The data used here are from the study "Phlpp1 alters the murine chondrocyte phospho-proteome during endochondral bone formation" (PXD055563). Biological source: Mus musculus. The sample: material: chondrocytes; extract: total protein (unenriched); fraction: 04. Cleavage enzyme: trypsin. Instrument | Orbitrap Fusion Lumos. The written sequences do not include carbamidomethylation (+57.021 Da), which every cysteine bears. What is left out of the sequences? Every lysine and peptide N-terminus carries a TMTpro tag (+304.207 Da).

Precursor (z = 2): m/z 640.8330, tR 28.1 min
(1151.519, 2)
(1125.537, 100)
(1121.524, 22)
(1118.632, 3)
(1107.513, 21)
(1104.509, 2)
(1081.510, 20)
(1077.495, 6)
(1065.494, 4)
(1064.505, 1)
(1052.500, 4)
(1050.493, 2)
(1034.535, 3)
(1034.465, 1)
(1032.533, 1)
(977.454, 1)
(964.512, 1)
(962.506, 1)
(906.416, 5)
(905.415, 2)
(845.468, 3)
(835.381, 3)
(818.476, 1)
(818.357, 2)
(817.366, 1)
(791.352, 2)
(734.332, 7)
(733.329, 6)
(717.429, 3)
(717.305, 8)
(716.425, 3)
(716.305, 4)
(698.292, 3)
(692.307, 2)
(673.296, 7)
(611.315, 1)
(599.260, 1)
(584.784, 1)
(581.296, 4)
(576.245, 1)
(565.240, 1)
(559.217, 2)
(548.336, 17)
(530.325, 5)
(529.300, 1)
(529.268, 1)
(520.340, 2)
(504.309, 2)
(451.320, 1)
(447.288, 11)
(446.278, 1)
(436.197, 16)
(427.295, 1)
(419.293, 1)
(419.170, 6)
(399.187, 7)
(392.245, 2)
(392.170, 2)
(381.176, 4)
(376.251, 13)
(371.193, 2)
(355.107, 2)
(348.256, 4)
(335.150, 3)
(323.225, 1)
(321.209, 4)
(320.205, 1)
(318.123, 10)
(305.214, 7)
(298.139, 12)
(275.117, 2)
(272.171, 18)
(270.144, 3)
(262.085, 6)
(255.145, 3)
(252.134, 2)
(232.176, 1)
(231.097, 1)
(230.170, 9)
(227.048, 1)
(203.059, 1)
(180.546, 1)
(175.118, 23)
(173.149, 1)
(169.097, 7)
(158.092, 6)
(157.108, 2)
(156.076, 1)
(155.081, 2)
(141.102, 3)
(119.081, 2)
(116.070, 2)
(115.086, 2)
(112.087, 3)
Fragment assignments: {"175.118": "y1 +R", "335.150": "y2 +C", "436.197": "y3 +T", "565.240": "y4 +E", "733.329": "y6 +PA", "905.415": "y8 +AT", "376.251": "b1 +A", "447.288": "b2 +A", "548.336": "b3 +T", "716.425": "b5 +PA", "845.468": "b6 +E", "157.108": "y1-H2O", "158.092": "y1-NH3", "318.123": "y2-NH3", "419.170": "y3-NH3", "716.305": "y6-NH3", "530.325": "b3-H2O", "348.256": "a1", "419.293": "a2", "520.340": "a3", "252.134": "int ATP-H2O", "270.144": "int ATP", "298.139": "int PAE", "399.187": "int TPAE", "559.217": "int PAETC", "112.087": "imm(R-NH3)", "305.214": "cleaved tag"}
Hits: {"AATPAETCR": "99%"}
Modified residues: only the fixed ones
Elemental formula: C46[13C]7H90N14[15N]2O18S
Calculated monoisotopic mass: 1279.6515 Da
Precursor mass error: -0.1 ppm
Share of listed intensity explained: 34%
Cleavages seen: 7 of 8
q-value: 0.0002
Protein match: Leucine-rich repeat flightless-interacting protein 1 (Lrrfip1, Q3UZ39)
Location: 564-572